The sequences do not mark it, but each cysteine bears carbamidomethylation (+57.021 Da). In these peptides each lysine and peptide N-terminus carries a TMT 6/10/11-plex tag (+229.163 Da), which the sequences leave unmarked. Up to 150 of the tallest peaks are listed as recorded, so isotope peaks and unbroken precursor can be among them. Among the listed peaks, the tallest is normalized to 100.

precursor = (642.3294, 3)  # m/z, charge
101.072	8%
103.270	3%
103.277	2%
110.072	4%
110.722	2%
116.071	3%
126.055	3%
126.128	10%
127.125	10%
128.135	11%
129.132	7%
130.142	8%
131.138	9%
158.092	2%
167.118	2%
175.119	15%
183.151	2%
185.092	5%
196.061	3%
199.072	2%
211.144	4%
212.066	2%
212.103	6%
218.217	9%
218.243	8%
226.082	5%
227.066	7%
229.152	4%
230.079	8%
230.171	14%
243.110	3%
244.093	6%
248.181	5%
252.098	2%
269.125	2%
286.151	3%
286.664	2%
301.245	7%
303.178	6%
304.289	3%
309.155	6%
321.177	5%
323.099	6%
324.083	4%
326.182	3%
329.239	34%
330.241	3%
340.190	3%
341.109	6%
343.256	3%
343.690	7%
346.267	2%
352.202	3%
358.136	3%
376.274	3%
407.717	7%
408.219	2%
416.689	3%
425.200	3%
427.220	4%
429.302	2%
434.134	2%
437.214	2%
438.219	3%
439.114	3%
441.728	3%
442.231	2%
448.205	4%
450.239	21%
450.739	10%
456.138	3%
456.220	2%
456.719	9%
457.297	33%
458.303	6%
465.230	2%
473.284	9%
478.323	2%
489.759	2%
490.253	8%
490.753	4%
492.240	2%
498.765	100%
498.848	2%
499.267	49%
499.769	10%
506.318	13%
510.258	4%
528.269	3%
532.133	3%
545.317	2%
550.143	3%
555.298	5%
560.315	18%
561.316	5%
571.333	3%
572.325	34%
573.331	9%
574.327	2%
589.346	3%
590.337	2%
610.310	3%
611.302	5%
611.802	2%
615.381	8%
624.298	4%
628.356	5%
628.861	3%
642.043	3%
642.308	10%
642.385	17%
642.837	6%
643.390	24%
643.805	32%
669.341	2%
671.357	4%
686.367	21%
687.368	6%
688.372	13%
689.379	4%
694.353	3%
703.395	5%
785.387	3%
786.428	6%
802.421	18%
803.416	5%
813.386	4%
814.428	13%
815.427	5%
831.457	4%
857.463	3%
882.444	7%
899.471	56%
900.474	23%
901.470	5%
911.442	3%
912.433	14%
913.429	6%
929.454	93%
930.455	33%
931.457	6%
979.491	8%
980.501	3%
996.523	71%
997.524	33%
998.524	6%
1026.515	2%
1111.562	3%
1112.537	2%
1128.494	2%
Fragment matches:
- y1 +R, 175.119
- y2 +Q, 303.178
- y4 +GI, 473.284
- y5 +S, 560.315
- y6 +Q, 688.372
- y7 +N, 802.421
- y8 +P, 899.471
- y8^2, 450.239
- y9 +P, 996.523
- y9^2, 498.765
- b1 +V, 329.239
- b2 +Q, 457.297
- b3 +D, 572.325
- b4 +N, 686.367
- b5 +Q, 814.428
- b6 +D, 929.454
- b7 +P, 1026.515
- y1-17, 158.092
- y2-17, 286.151
- y7-17, 785.387
- y8-17, 882.444
- y8-17^2, 441.728
- y9-17, 979.491
- y9-18^2, 489.759
- y9-17^2, 490.253
- y11-18^2, 611.302
- b3-17, 555.298
- b4-17, 669.341
- b6-18, 911.442
- b6-17, 912.433
- a1, 301.245
- a2, 429.302
- a5, 786.428
- int PN, 212.103
- int DN, 230.079
- int NQ, 243.110
- int QD, 244.093
- int PPN, 309.155
- int QDN, 358.136
- int PPNQ, 437.214
- immonium Q, 101.072
- cleaved tag, 230.171
- reporter ion, 126.128
- reporter ion, 127.125
- reporter ion, 128.135
- reporter ion, 129.132
- reporter ion, 130.142
- reporter ion, 131.138
- b1 iso1, 330.241
- y8-17^2 iso1, 442.231
- y8^2 iso1, 450.739
- b2 iso1, 458.303
- y9-17^2 iso1, 490.753
- y9^2 iso1, 499.267
- y9^2 iso2, 499.769
- y5 iso1, 561.316
- b3 iso1, 573.331
- y11-18^2 iso1, 611.802
- b4 iso1, 687.368
- y6 iso1, 689.379
- b5 iso1, 815.427
- y8 iso1, 900.474
- y8 iso2, 901.470
- b6-17 iso1, 913.429
- b6 iso1, 930.455
- b6 iso2, 931.457
- y9-17 iso1, 980.501
- y9 iso1, 997.524
- y9 iso2, 998.524
Top hit: VQDNQDPPNQSGIQR
Estimated probability: 0.99
Modified residues: only the fixed ones
Precursor error: +3.2 ppm
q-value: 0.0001
Measured neutral mass: 1923.966 Da
Order taken from the database: G12-I13

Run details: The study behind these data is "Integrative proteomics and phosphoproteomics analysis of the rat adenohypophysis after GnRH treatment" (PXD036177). The sample derives from Rattus norvegicus. The proteins underwent trypsin digestion. The spectra come from Q Exactive HF, and fragmentation was by HCD.